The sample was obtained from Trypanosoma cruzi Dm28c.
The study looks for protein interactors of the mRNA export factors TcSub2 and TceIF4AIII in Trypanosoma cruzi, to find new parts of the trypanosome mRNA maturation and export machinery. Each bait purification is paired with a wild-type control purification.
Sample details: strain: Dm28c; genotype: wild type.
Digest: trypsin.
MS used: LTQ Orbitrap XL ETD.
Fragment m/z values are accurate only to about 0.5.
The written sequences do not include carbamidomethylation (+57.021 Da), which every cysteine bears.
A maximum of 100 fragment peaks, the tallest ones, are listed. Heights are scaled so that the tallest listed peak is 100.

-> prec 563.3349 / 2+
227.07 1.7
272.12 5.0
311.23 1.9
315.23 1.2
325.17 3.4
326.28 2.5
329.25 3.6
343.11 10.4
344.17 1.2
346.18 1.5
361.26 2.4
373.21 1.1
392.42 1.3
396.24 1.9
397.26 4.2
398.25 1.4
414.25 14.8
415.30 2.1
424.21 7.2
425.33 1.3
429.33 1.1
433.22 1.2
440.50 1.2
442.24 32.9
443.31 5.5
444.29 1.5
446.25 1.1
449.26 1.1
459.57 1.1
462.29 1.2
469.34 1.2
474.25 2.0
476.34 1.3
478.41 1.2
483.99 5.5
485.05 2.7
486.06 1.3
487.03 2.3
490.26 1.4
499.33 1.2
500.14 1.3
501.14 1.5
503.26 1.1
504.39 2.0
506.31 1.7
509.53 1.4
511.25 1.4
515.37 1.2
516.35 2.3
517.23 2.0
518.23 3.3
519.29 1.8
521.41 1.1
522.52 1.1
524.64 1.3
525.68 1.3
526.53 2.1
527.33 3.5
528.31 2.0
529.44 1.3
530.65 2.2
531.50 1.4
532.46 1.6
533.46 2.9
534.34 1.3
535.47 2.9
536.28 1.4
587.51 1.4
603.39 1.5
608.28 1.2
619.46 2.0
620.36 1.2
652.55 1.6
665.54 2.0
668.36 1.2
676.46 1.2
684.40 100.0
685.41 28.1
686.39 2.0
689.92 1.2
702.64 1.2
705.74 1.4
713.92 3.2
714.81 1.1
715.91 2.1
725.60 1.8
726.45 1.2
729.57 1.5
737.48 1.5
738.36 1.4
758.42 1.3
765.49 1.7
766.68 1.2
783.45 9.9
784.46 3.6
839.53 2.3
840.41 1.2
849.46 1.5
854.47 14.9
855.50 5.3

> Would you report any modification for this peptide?
Negative.

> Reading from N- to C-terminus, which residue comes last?
Arginine, i.e. R.

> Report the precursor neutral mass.
Result 1124.655 Da; calc: (m/z − 1.00728) × 2.

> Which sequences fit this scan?
* TGIAVPIIGER (firm, 99%)

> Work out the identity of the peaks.
- y3 +GER, 361.26
- y4 +I, 474.25
- y6 +PI, 684.40
- y7 +V, 783.45
- y8 +A, 854.47
- b3 +TGI, 272.12
- b5 +AV, 442.24
- b4-H2O, 325.17
- b5-H2O, 424.21
- a5, 414.25
- b4 or y3-H2O, 343.11
- b5-H2O iso1, 425.33
- b5 iso1, 443.31
- y6 iso1, 685.41
- y7 iso1, 784.46
- y8 iso1, 855.50

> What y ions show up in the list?
y3, y4, y6, y7 and y8.

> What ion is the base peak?
The peak at m/z 684.40 comes from y6, that is, the last 6 residues (PIIGER), charge 1+.

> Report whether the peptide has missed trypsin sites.
Zero missed sites.

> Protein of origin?
FHA domain-containing protein (TCDM_09201, V5D6I4), residues 466 to 476.